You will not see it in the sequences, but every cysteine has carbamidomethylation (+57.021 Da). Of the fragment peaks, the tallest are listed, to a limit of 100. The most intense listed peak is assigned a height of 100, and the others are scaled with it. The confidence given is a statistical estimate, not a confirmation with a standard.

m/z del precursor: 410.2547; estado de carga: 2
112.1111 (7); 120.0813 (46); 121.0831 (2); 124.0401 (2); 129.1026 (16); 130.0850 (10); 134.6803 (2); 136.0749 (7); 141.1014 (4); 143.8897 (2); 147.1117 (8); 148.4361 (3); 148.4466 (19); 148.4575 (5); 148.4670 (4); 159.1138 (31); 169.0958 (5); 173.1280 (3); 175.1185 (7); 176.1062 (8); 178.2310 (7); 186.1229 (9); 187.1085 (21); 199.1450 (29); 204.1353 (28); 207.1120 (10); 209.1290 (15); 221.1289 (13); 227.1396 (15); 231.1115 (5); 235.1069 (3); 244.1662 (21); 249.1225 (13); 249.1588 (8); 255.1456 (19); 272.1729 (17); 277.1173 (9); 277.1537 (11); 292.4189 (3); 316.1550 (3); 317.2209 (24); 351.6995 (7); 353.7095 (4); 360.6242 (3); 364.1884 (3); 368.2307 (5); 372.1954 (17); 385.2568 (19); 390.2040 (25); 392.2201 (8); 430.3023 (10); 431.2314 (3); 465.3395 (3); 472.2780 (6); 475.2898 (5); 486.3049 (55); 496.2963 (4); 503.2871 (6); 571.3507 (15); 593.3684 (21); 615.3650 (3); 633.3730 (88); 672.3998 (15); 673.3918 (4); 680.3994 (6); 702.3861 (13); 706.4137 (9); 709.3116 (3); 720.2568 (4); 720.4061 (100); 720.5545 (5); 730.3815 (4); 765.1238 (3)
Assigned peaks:
- 147.1117: y1 +K
- 204.1353: y2 +G
- 317.2209: y3 +I
- 430.3023: y4 +I
- 593.3684: y5 +Y
- 680.3994: y6 +S
- 227.1396: b2 +[+26.0157]-IS
- 390.2040: b3 +Y
- 503.2871: b4 +I
- 673.3918: b6 +IG
- 129.1026: y1-H2O
- 130.0850: y1-NH3
- 186.1229: y2-H2O
- 187.1085: y2-NH3
- 209.1290: b2-H2O
- 372.1954: b3-H2O
- 112.1111: a1
- 199.1450: a2
- 475.2898: a4
- 364.1884: int SYI
- 136.0749: imm. Y
Shortlist:
#1 [+26.0157]-ISYIIGK (probable)
Modified residues: an acetaldehyde adduct on the N-terminus
Protein match: Complement C3 (C3, Q2UVX4)
Location: 1616-1622
Order not fixed by the main ion series: none

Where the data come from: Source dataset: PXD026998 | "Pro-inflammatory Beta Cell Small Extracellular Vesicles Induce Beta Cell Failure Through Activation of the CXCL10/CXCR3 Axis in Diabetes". Organism(s): Mus musculus. Recorded for this sample: strain: MIN6; material: small extracellular vesicles from beta cells. The protein sample was treated with trypsin for digestion. Recorded with HCD fragmentation (instrument: Orbitrap Fusion Lumos).